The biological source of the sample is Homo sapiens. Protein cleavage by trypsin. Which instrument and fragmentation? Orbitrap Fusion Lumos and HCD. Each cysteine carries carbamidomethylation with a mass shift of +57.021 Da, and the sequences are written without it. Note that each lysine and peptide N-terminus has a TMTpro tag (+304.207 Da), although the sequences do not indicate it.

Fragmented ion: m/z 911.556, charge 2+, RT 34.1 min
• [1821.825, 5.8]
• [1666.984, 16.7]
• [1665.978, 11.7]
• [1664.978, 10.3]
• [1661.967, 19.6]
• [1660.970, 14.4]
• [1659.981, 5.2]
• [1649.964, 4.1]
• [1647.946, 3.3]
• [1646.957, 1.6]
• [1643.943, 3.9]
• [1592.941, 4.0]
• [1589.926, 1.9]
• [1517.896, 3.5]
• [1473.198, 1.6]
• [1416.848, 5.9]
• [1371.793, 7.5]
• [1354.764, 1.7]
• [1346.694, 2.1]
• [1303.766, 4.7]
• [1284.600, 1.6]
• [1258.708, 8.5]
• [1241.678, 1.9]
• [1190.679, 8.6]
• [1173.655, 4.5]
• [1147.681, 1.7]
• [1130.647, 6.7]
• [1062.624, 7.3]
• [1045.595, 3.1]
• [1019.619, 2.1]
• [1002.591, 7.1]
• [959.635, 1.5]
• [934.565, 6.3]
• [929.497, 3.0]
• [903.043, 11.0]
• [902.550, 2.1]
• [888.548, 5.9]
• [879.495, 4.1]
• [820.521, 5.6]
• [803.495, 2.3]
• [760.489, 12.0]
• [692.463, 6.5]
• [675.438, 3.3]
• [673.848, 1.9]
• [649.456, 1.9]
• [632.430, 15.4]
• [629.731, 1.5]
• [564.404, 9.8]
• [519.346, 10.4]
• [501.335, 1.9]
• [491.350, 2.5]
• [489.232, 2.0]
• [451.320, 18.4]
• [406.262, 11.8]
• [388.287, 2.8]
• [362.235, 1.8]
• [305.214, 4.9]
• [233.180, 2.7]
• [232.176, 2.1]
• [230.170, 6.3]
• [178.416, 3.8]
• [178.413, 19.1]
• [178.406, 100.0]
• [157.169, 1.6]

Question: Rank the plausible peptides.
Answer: TLLQQNQQLK
Reliability: near certain, 99%

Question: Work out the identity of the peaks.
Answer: 305.214 whole tag; 406.262 b1; 451.320 y1; 491.350 a2; 501.335 b2-H2O; 519.346 b2; 564.404 y2; 632.430 b3; 675.438 y3-NH3; 692.463 y3; 760.489 b4; 803.495 y4-NH3; 820.521 y4; 888.548 b5; 902.550 precursor-H2O²⁺; 903.043 precursor-NH3²⁺; 934.565 y5; 1002.591 b6; 1045.595 y6-NH3; 1062.624 y6; 1130.647 b7; 1173.655 y7-NH3; 1190.679 y7; 1241.678 b8-NH3; 1258.708 b8; 1303.766 y8; 1354.764 b9-NH3; 1371.793 b9; 1416.848 y9

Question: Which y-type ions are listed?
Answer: y1, y2, y3, y4, y5, y6, y7, y8 and y9.

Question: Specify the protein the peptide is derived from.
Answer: Golgin subfamily A member 3 (GOLGA3, Q08378), residues 1362 to 1371.